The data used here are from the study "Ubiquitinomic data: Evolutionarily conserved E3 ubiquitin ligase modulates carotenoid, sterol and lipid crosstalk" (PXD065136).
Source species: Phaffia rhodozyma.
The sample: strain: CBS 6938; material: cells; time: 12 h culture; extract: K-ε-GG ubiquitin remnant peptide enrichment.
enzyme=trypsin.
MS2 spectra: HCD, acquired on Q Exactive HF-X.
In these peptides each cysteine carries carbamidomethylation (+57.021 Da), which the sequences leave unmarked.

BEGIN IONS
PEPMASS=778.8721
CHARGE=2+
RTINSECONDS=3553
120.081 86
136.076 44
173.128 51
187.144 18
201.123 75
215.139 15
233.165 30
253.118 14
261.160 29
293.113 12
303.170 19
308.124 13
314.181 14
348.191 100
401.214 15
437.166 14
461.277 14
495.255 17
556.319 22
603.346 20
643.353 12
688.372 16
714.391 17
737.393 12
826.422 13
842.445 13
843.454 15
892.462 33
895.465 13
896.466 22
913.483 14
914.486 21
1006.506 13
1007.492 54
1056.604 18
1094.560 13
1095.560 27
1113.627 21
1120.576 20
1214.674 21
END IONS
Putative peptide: SGYELDGFAEK[+114.0429]AR
Estimated probability: 0.90
Bonds covered: 5 of 12 | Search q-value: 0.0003 | From protein: Uncharacterized protein (A0A0F7SNP1) | Residues: 342-354 | Taxon: Phaffia rhodozyma
Marked peaks: 120.081 is immonium F; 1007.492 is y8; 136.076 is immonium Y; 892.462 is y7; 1120.576 is y9; 688.372 is y5; 437.166 is b4; 308.124 is b3